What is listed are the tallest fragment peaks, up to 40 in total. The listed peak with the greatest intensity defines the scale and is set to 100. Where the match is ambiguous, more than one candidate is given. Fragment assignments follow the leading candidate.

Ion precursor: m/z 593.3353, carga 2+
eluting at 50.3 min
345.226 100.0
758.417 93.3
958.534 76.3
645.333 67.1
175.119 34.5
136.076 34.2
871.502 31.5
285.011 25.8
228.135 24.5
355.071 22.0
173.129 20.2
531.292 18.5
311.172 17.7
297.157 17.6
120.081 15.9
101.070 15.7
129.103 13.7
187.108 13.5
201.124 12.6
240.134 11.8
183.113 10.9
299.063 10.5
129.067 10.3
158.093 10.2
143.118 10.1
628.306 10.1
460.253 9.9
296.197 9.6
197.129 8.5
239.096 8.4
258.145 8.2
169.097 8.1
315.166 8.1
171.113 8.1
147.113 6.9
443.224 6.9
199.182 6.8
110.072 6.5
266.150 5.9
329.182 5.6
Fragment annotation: 175.119 y1 +R; 345.226 y3 +GL; 460.253 y4 +D; 531.292 y5 +A; 645.333 y6 +N; 758.417 y7 +L; 871.502 y8 +L; 958.534 y9 +S; 129.067 b2 +GA; 228.135 b3 +V; 315.166 b4 +S; 158.093 y1-NH3; 443.224 y4-NH3; 628.306 y6-NH3; 297.157 b4-H2O; 101.070 a2; 143.118 internal-AV-CO; 169.097 internal-VS-H2O; 171.113 internal-AV; 173.129 internal-SL-CO; 183.113 internal-SL-H2O; 187.108 internal-VS; 201.124 internal-SL; 240.134 internal-AVS-H2O; 258.145 internal-AVS
Sequence: GAVSLLNADGLR
Probability: 0.99
Other candidates: n/a
Mods: none
Molecular formula: C50H88N16O17
Monoisotopic mass: 1184.6513 Da
Matched intensity: 76%
Backbone bonds with an ion: 9 of 11
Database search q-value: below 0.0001
Protein: AbgT family transporter (ydaH, A0A0B7GZB1)
Neutral mass: 1184.656 Da

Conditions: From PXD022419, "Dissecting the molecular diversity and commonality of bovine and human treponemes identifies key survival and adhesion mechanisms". Sample conditions: material: cell pellet. Peptides were generated by digestion with trypsin. Instrument used: Q Exactive.